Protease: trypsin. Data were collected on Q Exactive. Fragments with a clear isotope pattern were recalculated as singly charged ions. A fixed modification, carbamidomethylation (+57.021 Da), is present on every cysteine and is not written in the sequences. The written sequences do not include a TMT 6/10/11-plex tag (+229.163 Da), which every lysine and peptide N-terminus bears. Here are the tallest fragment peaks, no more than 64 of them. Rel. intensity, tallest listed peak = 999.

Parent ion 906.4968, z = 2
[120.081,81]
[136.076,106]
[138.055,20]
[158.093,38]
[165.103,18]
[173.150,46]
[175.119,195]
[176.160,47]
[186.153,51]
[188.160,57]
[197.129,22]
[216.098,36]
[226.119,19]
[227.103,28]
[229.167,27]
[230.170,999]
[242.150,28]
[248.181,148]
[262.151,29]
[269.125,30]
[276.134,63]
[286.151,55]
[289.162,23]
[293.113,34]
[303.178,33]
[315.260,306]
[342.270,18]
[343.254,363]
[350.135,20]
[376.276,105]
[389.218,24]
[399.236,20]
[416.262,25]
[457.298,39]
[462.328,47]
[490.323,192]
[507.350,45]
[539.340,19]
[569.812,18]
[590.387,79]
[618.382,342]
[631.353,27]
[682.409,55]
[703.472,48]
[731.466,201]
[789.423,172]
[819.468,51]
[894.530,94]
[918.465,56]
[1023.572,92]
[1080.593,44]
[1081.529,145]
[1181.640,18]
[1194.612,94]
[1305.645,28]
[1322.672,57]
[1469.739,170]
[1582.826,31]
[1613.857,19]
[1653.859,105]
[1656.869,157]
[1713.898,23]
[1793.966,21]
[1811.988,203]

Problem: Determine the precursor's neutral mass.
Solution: It comes to 1810.979 Da, via (m/z − 1.00728) × 2.

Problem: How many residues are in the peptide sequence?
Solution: 13 residues in total.

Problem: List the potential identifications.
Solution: IFQIYEGTSQIQR, probability 99%

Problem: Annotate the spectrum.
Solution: 120.081 imm. F; 136.076 imm. Y; 158.093 y1-NH3; 175.119 y1; 216.098 int. SQ; 230.170 intact tag; 242.150 int. QI; 276.134 int. FQ; 286.151 y2-NH3; 293.113 int. YE; 303.178 y2; 315.260 a1; 343.254 b1; 350.135 int. YEG; 389.218 int. FQI; 399.236 y3-NH3; 416.262 y3; 462.328 a2; 490.323 b2; 590.387 a3; 618.382 b3; 631.353 y5; 703.472 a4; 731.466 b4; 789.423 y7; 894.530 b5; 918.465 y8; 1023.572 b6; 1080.593 b7; 1081.529 y9; 1181.640 b8; 1194.612 y10; 1305.645 y11-NH3; 1322.672 y11; 1469.739 y12; 1811.988 prec

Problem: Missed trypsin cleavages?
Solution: No.